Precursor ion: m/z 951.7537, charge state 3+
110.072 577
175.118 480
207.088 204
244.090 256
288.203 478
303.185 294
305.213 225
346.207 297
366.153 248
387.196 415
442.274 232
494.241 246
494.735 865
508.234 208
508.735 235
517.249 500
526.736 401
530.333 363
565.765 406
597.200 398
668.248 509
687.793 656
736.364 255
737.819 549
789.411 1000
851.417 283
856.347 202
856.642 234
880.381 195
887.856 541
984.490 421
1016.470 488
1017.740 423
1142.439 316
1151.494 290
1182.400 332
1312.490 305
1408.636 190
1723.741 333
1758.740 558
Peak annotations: y1 +R = 175.12; y2 +L = 288.20; y4 +LE = 530.33; y7 +GSD = 789.41; y10 +C[Carbamidomethyl]SD = 1151.49; y13 +GVT = 1408.64; y16 +EDA = 1723.74; b1 +[TMTpro]-H = 442.27; b5 = 1016.47; b5 2+ = 508.74; b6 2+ +N = 565.77; b8 2+ +ED = 687.79; internal-DAG = 244.09; internal-NHN = 366.15; imm(H) = 110.07; tag ion = 305.21
Peptide candidates:
- [TMTpro]-HYC[Carbamidomethyl]NHNEDAGVTC[Carbamidomethyl]SDGSDLELR	0.90
Modified residues: a TMTpro tag on the N-terminus, carbamidomethylation on C3 and carbamidomethylation on C13
Chemical formula: C109[13C]7H178N34[15N]2O44S2
Monoisotopic mass: 2852.2415 Da
Mass error: -0.8 ppm
Explained intensity: 42%
Cleavages seen: 10 of 21
Protein match: Scavenger receptor cysteine-rich type 1 protein M130 (CD163, Q86VB7)
Protein positions: 353-374
Species: Homo sapiens
Measured neutral mass: 2852.239 Da

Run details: Species sampled: Homo sapiens. Sample details: run type: fraction series; material: spinal cord tissue; extract: high-pH reversed-phase peptide fraction; fraction: 25. The protease here was trypsin. Measured on Orbitrap Astral (HCD).